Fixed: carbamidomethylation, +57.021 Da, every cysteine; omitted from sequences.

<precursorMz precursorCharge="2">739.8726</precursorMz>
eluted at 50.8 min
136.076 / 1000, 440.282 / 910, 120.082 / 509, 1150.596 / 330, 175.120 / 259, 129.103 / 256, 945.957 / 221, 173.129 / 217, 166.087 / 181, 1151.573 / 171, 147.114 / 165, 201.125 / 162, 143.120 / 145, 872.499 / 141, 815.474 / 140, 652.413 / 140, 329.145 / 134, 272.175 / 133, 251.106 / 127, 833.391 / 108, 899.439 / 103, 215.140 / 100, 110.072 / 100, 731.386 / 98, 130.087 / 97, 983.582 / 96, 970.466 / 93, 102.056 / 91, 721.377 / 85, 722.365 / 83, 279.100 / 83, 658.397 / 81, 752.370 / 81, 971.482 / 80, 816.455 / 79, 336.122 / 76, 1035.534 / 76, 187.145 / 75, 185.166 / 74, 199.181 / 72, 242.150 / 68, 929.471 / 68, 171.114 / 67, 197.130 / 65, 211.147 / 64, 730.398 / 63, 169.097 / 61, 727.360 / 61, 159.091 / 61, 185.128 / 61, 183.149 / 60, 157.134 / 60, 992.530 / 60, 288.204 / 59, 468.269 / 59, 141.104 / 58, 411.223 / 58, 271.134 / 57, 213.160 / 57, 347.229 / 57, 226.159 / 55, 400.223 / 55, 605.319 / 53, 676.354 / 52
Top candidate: KPLEALYGYDYF
Confidence: confident, 99%
Modified residues: none
Elemental formula: C73H99N13O20
Monoisotopic mass: 1477.7129 Da
Precursor error: +12.0 ppm
Matched intensity: 33%
Bonds covered: 7 of 11
Species: Homo sapiens
Measured neutral mass: 1477.731 Da
Order not shown by the fragments: K1-P2, L3-L6
Annotation:
166.087 y1
329.145 y2
226.159 b2
652.413 b6
815.474 b7
872.499 b8
1035.534 b9
1150.596 b10
336.122 GYD internal
102.056 Imm-E
120.082 Imm-F
136.076 Imm-Y

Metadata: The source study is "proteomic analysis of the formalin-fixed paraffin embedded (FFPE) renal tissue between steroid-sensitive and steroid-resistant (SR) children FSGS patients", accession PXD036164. Taxonomy: Homo sapiens. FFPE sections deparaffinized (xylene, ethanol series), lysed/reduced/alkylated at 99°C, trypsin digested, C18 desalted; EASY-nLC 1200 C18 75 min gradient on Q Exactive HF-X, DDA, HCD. Sample details: material: kidney biopsy, formalin-fixed paraffin-embedded; clinical group: focal segmental glomerulosclerosis (children). Proteolysis: trypsin. The experiment used HCD for fragmentation.